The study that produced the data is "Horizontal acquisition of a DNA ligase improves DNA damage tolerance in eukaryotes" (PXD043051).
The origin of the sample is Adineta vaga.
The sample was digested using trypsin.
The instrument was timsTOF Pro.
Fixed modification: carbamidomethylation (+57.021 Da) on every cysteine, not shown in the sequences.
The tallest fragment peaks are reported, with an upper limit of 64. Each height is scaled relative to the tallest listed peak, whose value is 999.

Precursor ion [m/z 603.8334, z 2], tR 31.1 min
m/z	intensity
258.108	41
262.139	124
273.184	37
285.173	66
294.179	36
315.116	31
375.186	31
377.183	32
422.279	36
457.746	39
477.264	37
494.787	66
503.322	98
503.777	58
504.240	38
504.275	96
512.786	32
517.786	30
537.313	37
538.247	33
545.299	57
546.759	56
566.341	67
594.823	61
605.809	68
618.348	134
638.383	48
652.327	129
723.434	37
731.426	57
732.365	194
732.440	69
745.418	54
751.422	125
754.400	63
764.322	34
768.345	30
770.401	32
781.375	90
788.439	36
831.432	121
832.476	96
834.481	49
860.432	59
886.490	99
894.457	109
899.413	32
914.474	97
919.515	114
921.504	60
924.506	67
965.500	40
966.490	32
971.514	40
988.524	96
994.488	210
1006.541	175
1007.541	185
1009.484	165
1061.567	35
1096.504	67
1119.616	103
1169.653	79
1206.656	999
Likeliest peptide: SLSSTIDKLDK [secure]
Formula: C51H91N13O20
Precursor mass error: +1.6 ppm
Intensity explained: 42%
Backbone bonds with an ion: 8 of 10
Precursor neutral mass: 1205.652 Da
Stretches of unproven order: K8-L9, D10-K11
Peak identities: y2 = 262.139, b4 = 375.186, y4 = 503.322, y9²⁺ = 503.777, parent-H2O²⁺ = 594.823, y5 = 618.348, y6 = 731.426, y7 = 832.476, y8 = 919.515, y9-H2O = 988.524, y9 = 1006.541, y9 M+1 = 1007.541, y10 = 1119.616, parent = 1206.656